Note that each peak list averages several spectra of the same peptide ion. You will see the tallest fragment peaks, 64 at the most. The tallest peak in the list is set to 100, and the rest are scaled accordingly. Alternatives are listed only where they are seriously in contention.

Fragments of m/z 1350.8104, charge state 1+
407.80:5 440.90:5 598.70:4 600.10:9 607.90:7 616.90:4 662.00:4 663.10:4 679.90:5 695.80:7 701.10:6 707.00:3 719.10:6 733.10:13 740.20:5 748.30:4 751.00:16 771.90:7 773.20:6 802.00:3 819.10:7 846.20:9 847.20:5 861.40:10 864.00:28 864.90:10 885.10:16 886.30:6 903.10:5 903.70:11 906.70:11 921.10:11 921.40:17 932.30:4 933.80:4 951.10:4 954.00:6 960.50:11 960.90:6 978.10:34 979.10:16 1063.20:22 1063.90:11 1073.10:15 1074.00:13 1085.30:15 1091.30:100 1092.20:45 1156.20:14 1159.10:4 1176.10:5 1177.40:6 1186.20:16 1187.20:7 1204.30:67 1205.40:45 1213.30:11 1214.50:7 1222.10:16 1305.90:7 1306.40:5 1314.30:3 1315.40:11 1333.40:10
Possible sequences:
1. HGATVLTALGGILK: 0.99
Elemental formula: C61H107N17O17
Calculated monoisotopic mass: 1349.8031 Da
Source protein: Myoglobin (MB, P02144)
Residues: 65-78
Protein's organism: Homo sapiens
Residues the ladder does not order: G2-A3, T4-V5, L6-A8
Peaks accounted for: 600.10 [y6] | 662.00 [b7-H2O] | 733.10 [b8-H2O] | 751.00 [b8] | 846.20 [b9-H2O] | 847.20 [b9-H2O isotope] | 864.00 [b9] | 864.90 [b9 isotope] | 885.10 [y9] | 903.10 [b10-H2O] | 921.10 [b10] | 978.10 [b11] | 979.10 [b11 isotope] | 1063.20 [a12] | 1085.30 [y11] | 1091.30 [b12] | 1092.20 [b12 isotope] | 1186.20 [b13-H2O] | 1187.20 [b13-H2O isotope] | 1204.30 [b13] | 1205.40 [b13 isotope] | 1213.30 [y13] | 1214.50 [y13 isotope] | 1333.40 [precursor-NH3]

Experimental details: Sample: Homo sapiens. Note that fragmentation was by CID. Fragment masses are of low resolution, good to about 0.5 m/z.